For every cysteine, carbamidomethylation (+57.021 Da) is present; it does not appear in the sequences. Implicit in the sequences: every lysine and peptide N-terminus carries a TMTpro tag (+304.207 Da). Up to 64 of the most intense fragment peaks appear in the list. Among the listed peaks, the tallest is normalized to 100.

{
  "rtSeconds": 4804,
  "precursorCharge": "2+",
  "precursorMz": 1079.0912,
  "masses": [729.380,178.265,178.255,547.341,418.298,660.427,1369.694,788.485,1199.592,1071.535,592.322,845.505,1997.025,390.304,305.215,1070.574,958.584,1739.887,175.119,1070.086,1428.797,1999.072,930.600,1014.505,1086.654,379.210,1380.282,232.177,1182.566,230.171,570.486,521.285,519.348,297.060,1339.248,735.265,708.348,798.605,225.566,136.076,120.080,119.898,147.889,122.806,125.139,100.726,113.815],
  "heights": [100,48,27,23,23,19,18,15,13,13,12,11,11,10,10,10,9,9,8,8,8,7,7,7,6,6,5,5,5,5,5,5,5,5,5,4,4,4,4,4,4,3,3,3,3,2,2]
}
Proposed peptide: LELQGIQGAVDHAAAFGR (very high)
Formula: C89[13C]7H154N26[15N]2O28; Backbone bonds with an ion: 13 of 17; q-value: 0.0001; From protein: Glyoxalase domain-containing protein 4 (Glod4, Q9CPV4); Protein's organism: Mus musculus; Order not shown by the fragments: A9-D11, F16-G17
Annotated peaks: y1 +R (175.119) | y3 +FG (379.210) | y5 +AA (521.285) | y6 +A (592.322) | y7 +H (729.380) | y10 +AVD (1014.505) | y11 +G (1071.535) | y12 +Q (1199.592) | y14 +GI (1369.694) | y17 +ELQ (1739.887) | b1 +L (418.298) | b2 +E (547.341) | b3 +L (660.427) | b4 +Q (788.485) | b5 +G (845.505) | b6 +I (958.584) | b7 +Q (1086.654) | b11 (1428.797) | y12-17 (1182.566) | a1 (390.304) | a2 (519.348) | a6 (930.600) | prec-18^2+ (1070.086) | prec-17^2+ (1070.574) | F immonium (120.080) | intact tag (305.215)

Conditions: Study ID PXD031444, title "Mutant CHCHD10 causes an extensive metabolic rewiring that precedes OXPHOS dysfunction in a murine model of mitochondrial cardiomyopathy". Sample source (organism): Mus musculus. Sample conditions: material: heart. Digested with trypsin. Recorded with HCD fragmentation (instrument: Orbitrap Fusion Lumos).